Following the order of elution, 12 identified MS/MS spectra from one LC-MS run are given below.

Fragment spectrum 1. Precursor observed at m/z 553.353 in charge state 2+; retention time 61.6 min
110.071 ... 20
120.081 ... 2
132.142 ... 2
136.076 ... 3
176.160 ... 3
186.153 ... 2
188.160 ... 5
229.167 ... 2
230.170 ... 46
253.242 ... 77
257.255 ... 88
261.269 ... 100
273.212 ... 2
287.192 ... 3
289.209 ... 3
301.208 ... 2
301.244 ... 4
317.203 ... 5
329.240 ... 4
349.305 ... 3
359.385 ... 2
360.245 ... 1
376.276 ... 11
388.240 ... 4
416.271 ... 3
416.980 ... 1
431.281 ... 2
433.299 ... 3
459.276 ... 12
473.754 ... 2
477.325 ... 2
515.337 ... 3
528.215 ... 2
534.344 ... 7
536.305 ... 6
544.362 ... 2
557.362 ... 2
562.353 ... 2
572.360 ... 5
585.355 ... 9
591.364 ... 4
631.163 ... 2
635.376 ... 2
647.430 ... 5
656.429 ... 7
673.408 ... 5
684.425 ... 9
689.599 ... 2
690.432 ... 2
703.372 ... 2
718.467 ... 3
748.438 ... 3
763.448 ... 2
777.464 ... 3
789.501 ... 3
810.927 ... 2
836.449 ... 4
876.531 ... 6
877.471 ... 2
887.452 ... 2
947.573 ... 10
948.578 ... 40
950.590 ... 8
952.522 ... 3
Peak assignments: {"376.276": "y1", "433.299": "y2", "534.344": "y3", "647.430": "y4", "718.467": "y5", "789.501": "y6", "317.203": "b1", "388.240": "b2", "459.276": "b3", "572.360": "b4", "673.408": "b5", "416.271": "y2-17", "289.209": "a1", "360.245": "a2", "431.281": "a3", "544.362": "a4", "230.170": "intact tag"}
Match: [+229.1629]-SAAITGK[+229.1629]
How sure: probable, 90%
PTMs: a TMT 6/10/11-plex tag on the N-terminus and a TMT 6/10/11-plex tag on K7 | Matched intensity: 21% | Species: Mytilus galloprovincialis

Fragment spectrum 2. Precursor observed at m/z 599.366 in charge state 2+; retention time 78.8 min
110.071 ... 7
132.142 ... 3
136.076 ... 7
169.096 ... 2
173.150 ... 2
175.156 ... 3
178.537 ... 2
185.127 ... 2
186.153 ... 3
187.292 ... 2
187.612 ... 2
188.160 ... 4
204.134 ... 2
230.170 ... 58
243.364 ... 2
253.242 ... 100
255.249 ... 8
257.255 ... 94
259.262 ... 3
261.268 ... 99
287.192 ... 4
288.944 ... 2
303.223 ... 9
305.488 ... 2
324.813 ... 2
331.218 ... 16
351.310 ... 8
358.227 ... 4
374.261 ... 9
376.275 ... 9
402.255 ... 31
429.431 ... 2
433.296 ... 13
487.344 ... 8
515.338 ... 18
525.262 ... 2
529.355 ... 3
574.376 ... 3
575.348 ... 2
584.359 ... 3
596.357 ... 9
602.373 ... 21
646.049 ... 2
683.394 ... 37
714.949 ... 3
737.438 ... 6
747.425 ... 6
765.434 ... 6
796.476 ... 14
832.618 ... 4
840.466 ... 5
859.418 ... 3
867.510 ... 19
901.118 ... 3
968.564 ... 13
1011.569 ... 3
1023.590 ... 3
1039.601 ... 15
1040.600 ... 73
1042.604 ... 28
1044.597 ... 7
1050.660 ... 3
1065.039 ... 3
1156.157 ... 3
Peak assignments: {"376.275": "y1", "433.296": "y2", "596.357": "y3", "683.394": "y4", "796.476": "y5", "867.510": "y6", "331.218": "b1", "402.255": "b2", "515.338": "b3", "602.373": "b4", "765.434": "b5", "584.359": "b4-18", "747.425": "b5-18", "303.223": "a1", "374.261": "a2", "487.344": "a3", "574.376": "a4", "737.438": "a5", "136.076": "Imm-Y", "230.170": "intact tag"}
Match: [+229.1629]-TAISYGK[+229.1629]
How sure: confident, 99%
PTMs: a TMT 6/10/11-plex tag on the N-terminus and a TMT 6/10/11-plex tag on K7 | Matched intensity: 36% | Species: Mytilus galloprovincialis

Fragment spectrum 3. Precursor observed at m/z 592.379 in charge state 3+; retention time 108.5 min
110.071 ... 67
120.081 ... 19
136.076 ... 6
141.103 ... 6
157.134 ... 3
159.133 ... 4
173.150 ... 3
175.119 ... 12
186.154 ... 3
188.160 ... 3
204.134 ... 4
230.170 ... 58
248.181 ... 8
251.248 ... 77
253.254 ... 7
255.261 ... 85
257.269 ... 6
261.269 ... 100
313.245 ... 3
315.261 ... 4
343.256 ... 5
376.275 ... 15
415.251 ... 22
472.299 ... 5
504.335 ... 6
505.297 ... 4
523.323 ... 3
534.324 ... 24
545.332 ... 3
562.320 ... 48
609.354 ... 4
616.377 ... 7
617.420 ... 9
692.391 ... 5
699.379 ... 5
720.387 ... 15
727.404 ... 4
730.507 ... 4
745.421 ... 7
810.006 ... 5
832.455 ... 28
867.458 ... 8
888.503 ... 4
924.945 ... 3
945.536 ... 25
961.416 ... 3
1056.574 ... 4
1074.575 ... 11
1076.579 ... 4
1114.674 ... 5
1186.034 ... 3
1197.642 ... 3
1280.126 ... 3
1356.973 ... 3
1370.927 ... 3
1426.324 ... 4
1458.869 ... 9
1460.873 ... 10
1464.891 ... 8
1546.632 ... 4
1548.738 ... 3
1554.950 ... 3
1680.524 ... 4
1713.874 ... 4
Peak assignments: {"376.275": "y1", "504.335": "y2", "617.420": "y3", "730.507": "y4", "343.256": "b1", "472.299": "b2", "523.323": "b5^2", "315.261": "a1", "230.170": "intact tag"}
Match: [+229.1629]-LEK[+229.1629]ESILQK[+229.1629]
How sure: probable, 90%
PTMs: a TMT 6/10/11-plex tag on the N-terminus, a TMT 6/10/11-plex tag on K3 and a TMT 6/10/11-plex tag on K9 | Matched intensity: 13%

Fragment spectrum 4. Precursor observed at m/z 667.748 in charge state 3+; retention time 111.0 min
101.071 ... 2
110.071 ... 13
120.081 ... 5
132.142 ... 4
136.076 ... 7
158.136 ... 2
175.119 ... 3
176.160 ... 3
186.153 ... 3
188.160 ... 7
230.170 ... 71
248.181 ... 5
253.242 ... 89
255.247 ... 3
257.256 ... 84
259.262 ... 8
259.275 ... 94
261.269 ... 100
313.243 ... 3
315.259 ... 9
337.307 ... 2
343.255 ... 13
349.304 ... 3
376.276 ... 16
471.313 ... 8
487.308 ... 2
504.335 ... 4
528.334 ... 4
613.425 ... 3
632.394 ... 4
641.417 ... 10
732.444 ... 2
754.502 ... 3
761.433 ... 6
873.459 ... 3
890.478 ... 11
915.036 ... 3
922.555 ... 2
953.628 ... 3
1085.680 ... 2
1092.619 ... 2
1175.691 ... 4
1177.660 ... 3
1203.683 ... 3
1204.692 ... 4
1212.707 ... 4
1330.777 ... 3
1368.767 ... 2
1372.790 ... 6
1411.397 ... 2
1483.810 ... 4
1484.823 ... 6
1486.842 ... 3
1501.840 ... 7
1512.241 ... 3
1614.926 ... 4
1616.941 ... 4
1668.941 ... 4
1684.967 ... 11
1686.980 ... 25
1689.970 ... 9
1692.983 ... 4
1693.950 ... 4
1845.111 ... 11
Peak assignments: {"376.276": "y1", "504.335": "y2", "632.394": "y3", "761.433": "y4", "890.478": "y5", "343.255": "b1", "471.313": "b2", "528.334": "b3", "641.417": "b4", "754.502": "b5", "487.308": "y2-17", "873.459": "y5-17", "315.259": "a1", "613.425": "a4", "101.071": "Imm-Q", "230.170": "intact tag"}
Match: [+229.1629]-LQGILK[+229.1629]EEQQK[+229.1629]
How sure: probable, 90%
PTMs: a TMT 6/10/11-plex tag on the N-terminus, a TMT 6/10/11-plex tag on K6 and a TMT 6/10/11-plex tag on K11 | Matched intensity: 23%

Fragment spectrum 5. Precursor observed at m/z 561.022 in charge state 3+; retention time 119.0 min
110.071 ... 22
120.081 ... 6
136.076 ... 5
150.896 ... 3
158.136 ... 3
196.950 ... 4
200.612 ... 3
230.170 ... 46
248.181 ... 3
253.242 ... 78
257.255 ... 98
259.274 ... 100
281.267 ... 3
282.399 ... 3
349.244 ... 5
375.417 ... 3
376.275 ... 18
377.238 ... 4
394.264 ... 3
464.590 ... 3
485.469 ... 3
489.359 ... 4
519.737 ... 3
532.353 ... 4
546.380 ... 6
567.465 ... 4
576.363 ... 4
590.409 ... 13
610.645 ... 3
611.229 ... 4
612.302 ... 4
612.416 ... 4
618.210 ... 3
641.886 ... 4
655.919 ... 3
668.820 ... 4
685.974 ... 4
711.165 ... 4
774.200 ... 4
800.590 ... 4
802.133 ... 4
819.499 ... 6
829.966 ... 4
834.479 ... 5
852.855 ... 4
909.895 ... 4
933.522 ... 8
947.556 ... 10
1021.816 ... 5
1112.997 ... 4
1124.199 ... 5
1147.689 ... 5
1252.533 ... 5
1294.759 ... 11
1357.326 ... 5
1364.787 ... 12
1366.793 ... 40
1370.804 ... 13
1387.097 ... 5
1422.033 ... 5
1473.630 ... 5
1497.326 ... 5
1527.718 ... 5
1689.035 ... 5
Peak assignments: {"376.275": "y1", "489.359": "y2", "590.409": "y3", "834.479": "y5", "947.556": "y6", "377.238": "b1", "349.244": "a1", "120.081": "Imm-F", "230.170": "intact tag"}
Match: [+229.1629]-FK[+229.1629]LEDTLK[+229.1629]
How sure: probable, 90%
PTMs: a TMT 6/10/11-plex tag on the N-terminus, a TMT 6/10/11-plex tag on K2 and a TMT 6/10/11-plex tag on K8 | Matched intensity: 16% | Species: Mytilus galloprovincialis

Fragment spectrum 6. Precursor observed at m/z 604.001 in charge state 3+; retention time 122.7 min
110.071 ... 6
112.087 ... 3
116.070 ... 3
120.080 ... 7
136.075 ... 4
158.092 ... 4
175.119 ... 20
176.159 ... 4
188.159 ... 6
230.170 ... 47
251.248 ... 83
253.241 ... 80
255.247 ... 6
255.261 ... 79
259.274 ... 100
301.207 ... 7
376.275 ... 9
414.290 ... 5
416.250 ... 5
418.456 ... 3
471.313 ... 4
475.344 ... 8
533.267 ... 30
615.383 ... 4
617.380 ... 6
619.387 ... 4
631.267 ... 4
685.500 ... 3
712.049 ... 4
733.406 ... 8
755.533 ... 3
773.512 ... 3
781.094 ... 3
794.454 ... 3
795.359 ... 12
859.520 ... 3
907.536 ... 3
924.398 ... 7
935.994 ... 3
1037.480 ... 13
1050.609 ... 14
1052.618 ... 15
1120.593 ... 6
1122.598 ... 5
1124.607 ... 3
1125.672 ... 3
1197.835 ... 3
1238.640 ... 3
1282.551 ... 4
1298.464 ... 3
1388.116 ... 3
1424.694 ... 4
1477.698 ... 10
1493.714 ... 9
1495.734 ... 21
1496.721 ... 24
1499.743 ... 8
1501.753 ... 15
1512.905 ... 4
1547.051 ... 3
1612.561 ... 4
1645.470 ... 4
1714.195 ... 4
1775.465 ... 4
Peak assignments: {"175.119": "y1", "533.267": "y4", "795.359": "y6", "924.398": "y7", "1037.480": "y8", "416.250": "b1", "773.512": "b2", "158.092": "y1-17", "631.267": "y5-17", "112.087": "Imm-R-17", "120.080": "Imm-F", "230.170": "intact tag"}
Match: [+229.1629]-WK[+229.1629]IEFDTQER
How sure: probable, 90%
PTMs: a TMT 6/10/11-plex tag on the N-terminus and a TMT 6/10/11-plex tag on K2 | Matched intensity: 20% | Species: Mytilus galloprovincialis

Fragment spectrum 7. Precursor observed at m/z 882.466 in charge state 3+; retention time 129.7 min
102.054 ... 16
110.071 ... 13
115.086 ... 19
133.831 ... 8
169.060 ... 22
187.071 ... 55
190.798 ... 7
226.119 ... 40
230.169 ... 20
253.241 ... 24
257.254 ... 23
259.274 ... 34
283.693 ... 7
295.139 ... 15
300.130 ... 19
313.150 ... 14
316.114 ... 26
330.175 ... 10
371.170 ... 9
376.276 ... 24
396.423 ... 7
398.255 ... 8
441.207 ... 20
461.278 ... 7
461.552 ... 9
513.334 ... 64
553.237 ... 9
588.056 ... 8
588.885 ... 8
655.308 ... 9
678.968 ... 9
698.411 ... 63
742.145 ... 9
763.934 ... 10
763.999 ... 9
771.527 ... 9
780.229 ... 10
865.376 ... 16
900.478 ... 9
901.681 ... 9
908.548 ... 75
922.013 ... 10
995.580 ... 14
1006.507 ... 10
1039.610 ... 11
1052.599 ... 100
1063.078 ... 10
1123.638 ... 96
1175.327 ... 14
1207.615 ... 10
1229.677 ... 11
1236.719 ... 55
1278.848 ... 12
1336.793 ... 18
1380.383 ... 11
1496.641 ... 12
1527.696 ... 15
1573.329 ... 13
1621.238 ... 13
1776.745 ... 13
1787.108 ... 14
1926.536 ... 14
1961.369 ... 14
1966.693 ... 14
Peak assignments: {"376.276": "y1", "513.334": "y2", "698.411": "y4", "908.548": "y6", "995.580": "y7", "1052.599": "y8", "1123.638": "y9", "1236.719": "y10", "187.071": "b2", "316.114": "b3", "169.060": "b2-18", "102.054": "a1", "226.119": "internal PQ", "295.139": "internal PQS-18", "300.130": "internal ANN", "313.150": "internal PQS", "441.207": "internal PQSQ", "110.071": "Imm-H", "230.169": "intact tag"}
Match: [+42.0106]-SGELPQSQAANNAVIAGSPLGQHK[+229.1629]
How sure: probable, 90%
PTMs: acetylation on the N-terminus and a TMT 6/10/11-plex tag on K24 | Matched intensity: 58% | Species: Mytilus galloprovincialis

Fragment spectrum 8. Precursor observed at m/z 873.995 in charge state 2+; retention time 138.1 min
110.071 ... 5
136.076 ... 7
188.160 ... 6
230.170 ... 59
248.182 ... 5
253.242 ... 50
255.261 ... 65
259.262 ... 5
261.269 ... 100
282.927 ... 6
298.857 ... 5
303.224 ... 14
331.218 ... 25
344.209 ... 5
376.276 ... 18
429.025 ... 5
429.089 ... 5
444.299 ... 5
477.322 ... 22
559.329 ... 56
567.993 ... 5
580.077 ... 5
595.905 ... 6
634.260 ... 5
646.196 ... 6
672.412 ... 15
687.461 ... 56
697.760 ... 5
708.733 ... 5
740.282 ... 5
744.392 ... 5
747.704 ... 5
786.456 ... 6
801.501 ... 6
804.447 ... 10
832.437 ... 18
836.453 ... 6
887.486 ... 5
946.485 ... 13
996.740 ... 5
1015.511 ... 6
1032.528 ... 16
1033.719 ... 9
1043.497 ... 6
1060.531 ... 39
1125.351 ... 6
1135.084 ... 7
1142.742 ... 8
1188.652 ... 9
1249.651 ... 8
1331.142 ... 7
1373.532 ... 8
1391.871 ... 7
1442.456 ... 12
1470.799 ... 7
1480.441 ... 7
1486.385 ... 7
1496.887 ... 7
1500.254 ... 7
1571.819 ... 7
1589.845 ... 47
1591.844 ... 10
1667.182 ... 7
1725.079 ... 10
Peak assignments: {"376.276": "y1", "477.322": "y2", "687.461": "y4", "801.501": "y5", "1188.652": "y8", "331.218": "b1", "444.299": "b2", "559.329": "b3", "672.412": "b4", "832.437": "b5", "946.485": "b6", "1060.531": "b7", "1043.497": "b7-17", "303.224": "a1", "804.447": "a5", "1032.528": "a7", "230.170": "intact tag"}
Match: [+229.1629]-TIDLC[+57.0215]NNPLTK[+229.1629]
How sure: confident, 99%
PTMs: a TMT 6/10/11-plex tag on the N-terminus, carbamidomethylation on C5 and a TMT 6/10/11-plex tag on K11 | Matched intensity: 42% | Species: Mytilus galloprovincialis

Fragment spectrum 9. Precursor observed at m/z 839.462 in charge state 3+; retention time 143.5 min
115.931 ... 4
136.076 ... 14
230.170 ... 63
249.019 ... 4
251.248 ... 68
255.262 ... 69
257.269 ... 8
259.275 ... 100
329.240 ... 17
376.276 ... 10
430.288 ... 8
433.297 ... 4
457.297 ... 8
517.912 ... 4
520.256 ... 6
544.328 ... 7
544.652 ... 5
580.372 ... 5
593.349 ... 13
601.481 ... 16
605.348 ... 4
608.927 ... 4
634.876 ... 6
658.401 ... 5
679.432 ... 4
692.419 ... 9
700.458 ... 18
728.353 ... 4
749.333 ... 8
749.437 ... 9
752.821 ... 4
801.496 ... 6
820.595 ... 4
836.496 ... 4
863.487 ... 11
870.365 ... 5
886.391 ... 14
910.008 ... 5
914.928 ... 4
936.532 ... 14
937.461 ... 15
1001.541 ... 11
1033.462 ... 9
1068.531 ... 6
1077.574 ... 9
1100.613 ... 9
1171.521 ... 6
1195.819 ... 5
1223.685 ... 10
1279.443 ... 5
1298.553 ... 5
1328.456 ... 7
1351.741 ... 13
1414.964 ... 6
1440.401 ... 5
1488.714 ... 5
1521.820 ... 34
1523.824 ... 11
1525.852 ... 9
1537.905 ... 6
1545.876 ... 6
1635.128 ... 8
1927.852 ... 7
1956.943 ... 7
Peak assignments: {"376.276": "y1", "700.458": "y4", "801.496": "y5", "329.240": "b1", "457.297": "b2", "544.328": "b3", "937.461": "b6", "136.076": "Imm-Y", "230.170": "intact tag"}
Match: [+229.1629]-VQSMFDK[+229.1629]YEETPNLK[+229.1629]
How sure: probable, 90%
PTMs: a TMT 6/10/11-plex tag on the N-terminus, a TMT 6/10/11-plex tag on K7 and a TMT 6/10/11-plex tag on K15 | Matched intensity: 20% | Species: Mytilus galloprovincialis

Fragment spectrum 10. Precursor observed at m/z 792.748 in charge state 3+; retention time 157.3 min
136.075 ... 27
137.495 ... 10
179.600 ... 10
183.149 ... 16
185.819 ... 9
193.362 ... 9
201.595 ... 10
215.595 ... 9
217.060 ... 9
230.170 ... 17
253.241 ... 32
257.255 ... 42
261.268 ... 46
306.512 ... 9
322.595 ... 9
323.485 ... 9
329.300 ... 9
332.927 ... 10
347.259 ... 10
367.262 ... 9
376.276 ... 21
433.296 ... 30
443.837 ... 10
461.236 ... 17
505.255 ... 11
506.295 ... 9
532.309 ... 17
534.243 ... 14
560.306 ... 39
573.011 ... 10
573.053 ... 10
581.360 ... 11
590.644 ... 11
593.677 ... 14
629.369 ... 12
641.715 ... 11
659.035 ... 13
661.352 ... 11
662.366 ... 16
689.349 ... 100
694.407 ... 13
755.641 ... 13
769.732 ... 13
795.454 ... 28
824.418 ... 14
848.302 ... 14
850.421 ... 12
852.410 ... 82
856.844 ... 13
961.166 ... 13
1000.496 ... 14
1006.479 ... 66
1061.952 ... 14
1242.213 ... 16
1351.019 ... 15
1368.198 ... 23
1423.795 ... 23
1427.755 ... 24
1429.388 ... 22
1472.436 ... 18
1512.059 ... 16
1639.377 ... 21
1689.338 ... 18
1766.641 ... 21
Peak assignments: {"376.276": "y1", "433.296": "y2", "694.407": "y4", "795.454": "y5", "1427.755": "y11", "461.236": "b2", "560.306": "b3", "689.349": "b4", "852.410": "b5", "1006.479": "b7", "532.309": "a3", "661.352": "a4", "824.418": "a5", "136.075": "Imm-Y", "230.170": "intact tag"}
Match: [+229.1629]-C[+57.0215]AVEYPGPITTYTNFGK[+229.1629]
How sure: confident, 99%
PTMs: a TMT 6/10/11-plex tag on the N-terminus, carbamidomethylation on C1 and a TMT 6/10/11-plex tag on K17 | Matched intensity: 41% | Species: Mytilus galloprovincialis

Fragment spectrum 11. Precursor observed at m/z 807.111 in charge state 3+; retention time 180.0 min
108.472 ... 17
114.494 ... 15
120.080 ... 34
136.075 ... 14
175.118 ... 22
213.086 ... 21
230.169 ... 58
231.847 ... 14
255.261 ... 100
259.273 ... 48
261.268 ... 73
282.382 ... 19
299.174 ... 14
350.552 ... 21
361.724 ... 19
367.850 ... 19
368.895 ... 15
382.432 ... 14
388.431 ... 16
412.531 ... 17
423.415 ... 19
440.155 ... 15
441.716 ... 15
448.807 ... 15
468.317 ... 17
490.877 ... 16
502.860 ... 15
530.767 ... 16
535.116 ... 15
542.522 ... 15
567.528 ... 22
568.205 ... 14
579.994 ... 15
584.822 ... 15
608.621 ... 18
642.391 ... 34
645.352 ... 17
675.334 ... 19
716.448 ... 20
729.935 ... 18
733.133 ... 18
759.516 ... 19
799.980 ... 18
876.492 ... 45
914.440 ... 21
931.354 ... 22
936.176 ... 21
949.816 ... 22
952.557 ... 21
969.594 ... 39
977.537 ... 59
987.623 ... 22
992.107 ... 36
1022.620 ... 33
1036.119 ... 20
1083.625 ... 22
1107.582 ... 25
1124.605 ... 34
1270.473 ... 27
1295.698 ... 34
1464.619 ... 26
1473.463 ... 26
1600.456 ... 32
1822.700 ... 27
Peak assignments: {"175.118": "y1", "642.391": "y6", "876.492": "y8", "977.537": "y9", "1124.605": "y10", "969.594": "b6", "1083.625": "b7", "1295.698": "b9", "1107.582": "y10-17", "952.557": "b6-17", "120.080": "Imm-F", "230.169": "intact tag"}
Match: [+229.1629]-RLEILDNPDFTSFPVSAIR
How sure: probable, 90%
PTMs: a TMT 6/10/11-plex tag on the N-terminus | Matched intensity: 27% | Species: Mytilus galloprovincialis

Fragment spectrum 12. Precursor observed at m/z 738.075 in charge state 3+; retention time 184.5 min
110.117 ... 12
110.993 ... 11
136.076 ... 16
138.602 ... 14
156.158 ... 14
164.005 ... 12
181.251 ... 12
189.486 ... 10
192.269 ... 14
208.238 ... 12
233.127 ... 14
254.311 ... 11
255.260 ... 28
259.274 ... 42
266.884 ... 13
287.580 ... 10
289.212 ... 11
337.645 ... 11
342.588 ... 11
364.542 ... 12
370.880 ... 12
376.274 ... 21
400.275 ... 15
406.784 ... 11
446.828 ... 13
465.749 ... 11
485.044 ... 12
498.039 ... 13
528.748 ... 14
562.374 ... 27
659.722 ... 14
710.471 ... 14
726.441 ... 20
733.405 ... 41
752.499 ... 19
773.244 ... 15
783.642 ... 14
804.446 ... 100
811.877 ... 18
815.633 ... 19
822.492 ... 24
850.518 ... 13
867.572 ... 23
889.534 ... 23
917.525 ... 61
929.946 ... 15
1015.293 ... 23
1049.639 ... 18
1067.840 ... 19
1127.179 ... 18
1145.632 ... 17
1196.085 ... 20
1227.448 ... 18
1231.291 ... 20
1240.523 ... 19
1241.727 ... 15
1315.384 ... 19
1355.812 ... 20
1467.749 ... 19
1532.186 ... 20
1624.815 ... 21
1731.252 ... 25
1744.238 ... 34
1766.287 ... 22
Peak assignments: {"376.274": "y1", "562.374": "y3", "822.492": "y5", "400.275": "b2", "733.405": "b5", "804.446": "b6", "917.525": "b7", "1145.632": "b9", "889.534": "a7", "136.076": "Imm-Y"}
Match: [+229.1629]-AVFGEAIVEMGGPYSVK[+229.1629]
How sure: confident, 99%
PTMs: a TMT 6/10/11-plex tag on the N-terminus and a TMT 6/10/11-plex tag on K17 | Matched intensity: 28% | Species: Mytilus galloprovincialis

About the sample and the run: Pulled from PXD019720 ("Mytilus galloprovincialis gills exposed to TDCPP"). Source organism: Mytilus galloprovincialis. Sample details: run type: fraction series; material: gills; mixed conditions: control, solvent control (acetone) and TDCPP 10 µg/L at 7 and 28 days; extract: high pH reversed-phase peptide fraction; fraction: fraction 6. enzyme=trypsin. For these measurements the instrument was LTQ Orbitrap Elite.